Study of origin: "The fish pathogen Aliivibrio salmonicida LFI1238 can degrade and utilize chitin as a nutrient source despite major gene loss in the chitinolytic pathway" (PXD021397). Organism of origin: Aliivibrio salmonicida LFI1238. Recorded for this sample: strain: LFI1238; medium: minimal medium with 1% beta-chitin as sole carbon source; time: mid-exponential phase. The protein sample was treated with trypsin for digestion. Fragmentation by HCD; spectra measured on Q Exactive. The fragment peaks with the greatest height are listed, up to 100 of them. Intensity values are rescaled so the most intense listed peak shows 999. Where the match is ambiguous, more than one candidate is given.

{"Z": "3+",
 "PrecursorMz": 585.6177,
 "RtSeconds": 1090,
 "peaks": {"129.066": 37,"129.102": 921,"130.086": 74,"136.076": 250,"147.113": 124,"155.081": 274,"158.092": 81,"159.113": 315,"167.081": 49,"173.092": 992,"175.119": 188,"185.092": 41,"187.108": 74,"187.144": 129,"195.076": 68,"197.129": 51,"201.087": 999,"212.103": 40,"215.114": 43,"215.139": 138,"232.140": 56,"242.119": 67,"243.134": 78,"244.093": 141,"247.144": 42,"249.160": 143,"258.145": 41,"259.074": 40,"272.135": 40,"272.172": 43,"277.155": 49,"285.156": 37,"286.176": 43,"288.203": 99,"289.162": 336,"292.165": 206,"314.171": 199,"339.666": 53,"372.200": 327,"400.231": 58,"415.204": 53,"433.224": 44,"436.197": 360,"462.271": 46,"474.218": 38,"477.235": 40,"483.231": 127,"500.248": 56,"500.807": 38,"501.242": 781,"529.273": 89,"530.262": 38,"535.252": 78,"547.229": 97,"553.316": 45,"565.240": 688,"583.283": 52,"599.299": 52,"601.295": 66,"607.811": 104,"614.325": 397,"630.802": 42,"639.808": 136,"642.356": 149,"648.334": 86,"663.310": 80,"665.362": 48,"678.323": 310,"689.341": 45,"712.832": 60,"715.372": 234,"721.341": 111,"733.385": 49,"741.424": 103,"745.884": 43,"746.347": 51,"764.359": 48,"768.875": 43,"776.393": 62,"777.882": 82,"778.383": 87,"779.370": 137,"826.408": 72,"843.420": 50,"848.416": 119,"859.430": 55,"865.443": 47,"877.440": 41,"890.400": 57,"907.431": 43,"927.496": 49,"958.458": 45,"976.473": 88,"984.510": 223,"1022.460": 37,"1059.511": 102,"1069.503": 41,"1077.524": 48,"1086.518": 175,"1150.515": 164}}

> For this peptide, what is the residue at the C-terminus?
The residue is arginine (R).

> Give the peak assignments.
129.066 → internal GA
136.076 → imm(Y)
158.092 → y1-NH3
173.092 → a2
175.119 → y1
187.144 → internal TL-CO
197.129 → internal TL-H2O
201.087 → b2
215.114 → y2-NH3
215.139 → internal TL
232.140 → y2
243.134 → internal EI
244.093 → internal DQ
249.160 → internal IY-CO
272.135 → y3-NH3
277.155 → internal IY
286.176 → a3
289.162 → y3
292.165 → internal YK
314.171 → b3
339.666 → y6^2
372.200 → y4-CH4SO
436.197 → y4
462.271 → internal IYKG
477.235 → b4
501.242 → y5-CH4SO
530.262 → b10-H2O^2
547.229 → y5-H2O
565.240 → y5
607.811 → y12-CH4SO^2
614.325 → y6-CH4SO
630.802 → y12-H2O^2
639.808 → y12^2
678.323 → y6
689.341 → y13-CH4SO^2
712.832 → y13-NH3^2
715.372 → b7-H2O
721.341 → y13^2
733.385 → b7
745.884 → y14-CH4SO^2
768.875 → y14-H2O^2
777.882 → y14^2
778.383 → y14^2 iso1
779.370 → y7
848.416 → b8
890.400 → y8-NH3
907.431 → y8
958.458 → b9-H2O
976.473 → b9
1022.460 → y9
1059.511 → b10-H2O
1077.524 → b10
1086.518 → y11-CH4SO
1150.515 → y11

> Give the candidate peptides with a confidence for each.
1. AEIYKGADQTLEM(+15.99)GGR - confident

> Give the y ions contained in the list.
y1, y2, y3, y4, y5, y6, y7, y8, y9, y11, y12, y13 and y14.

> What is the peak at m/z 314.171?
The peak at m/z 314.171 comes from b3, that is, the first 3 residues (AEI), charge 1+.